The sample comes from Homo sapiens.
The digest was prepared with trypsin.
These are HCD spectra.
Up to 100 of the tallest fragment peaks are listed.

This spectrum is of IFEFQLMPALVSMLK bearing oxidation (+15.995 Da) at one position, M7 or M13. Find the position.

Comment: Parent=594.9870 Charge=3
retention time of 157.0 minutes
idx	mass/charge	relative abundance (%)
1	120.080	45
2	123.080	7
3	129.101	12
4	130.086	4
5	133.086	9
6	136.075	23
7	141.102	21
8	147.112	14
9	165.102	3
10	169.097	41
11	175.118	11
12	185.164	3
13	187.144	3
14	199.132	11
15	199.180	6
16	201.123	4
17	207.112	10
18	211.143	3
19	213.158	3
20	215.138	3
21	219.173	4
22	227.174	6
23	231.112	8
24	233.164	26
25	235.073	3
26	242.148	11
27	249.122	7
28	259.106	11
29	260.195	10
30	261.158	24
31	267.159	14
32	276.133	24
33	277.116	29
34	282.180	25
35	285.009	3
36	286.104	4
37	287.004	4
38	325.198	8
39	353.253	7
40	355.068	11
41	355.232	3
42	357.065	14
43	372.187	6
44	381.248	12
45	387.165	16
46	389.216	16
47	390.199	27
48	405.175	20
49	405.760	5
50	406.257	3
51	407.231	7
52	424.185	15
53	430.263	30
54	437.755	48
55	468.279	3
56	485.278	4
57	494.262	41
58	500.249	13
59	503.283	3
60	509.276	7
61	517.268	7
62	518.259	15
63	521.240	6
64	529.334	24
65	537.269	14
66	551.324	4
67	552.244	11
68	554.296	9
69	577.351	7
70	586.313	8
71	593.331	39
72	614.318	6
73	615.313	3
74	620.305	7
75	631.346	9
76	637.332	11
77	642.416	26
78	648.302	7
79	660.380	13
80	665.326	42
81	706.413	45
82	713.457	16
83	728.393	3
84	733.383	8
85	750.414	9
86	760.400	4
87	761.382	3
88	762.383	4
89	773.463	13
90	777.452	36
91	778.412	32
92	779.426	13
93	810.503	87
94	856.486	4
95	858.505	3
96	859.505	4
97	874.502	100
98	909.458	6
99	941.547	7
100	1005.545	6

Placement on M13 fits y8++ at 437.755, y6+ at 706.413 and y8+ at 874.502; placement on M7 does not. site: M13 | peptide: IFEFQLMPALVSM(+15.99)LK.

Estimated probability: 99%
Fragment matches:
mz,ion
874.50,y8+
810.50,y8-CH4SO+
437.76,y8++
706.41,y6+
120.08,F immonium
665.33,b5+
494.26,y4+
169.10,int. PA
593.33,y5+
777.45,y7+
778.41,b6+
430.26,y4-CH4SO+
277.12,int. FE
390.20,b3+
642.42,y6-CH4SO+
233.16,a2+
282.18,int. PAL
261.16,b2+
529.33,y5-CH4SO+
276.13,int. FQ
141.10,int. PA-CO
405.18,int. EFQ
389.22,int. FQL
713.46,y7-CH4SO+
387.17,int. EFQ-H2O
518.26,int. EFQL
424.19,int. FEF
147.11,y1+
537.27,b4+
381.25,int. PALV
129.10,y1-H2O+
552.24,int. FEFQ
242.15,int. QL
637.33,a5+
259.11,int. FE-H2O
260.20,y2+
750.41,a6+
648.30,b5-NH3+
509.28,a4+
249.12,int. FE-CO
407.23,y3+
941.55,y9-CH4SO+
1005.55,y9+
909.46,b7+
372.19,b3-H2O+
130.09,y1-NH3+
856.49,y8-H2O+
760.40,b6-H2O+
185.16,int. LV-CO
235.07,int. SM(+15.99)
761.38,b6-NH3+
468.28,int. PALVS
615.31,int. PALVSM(+15.99)
213.16,int. LV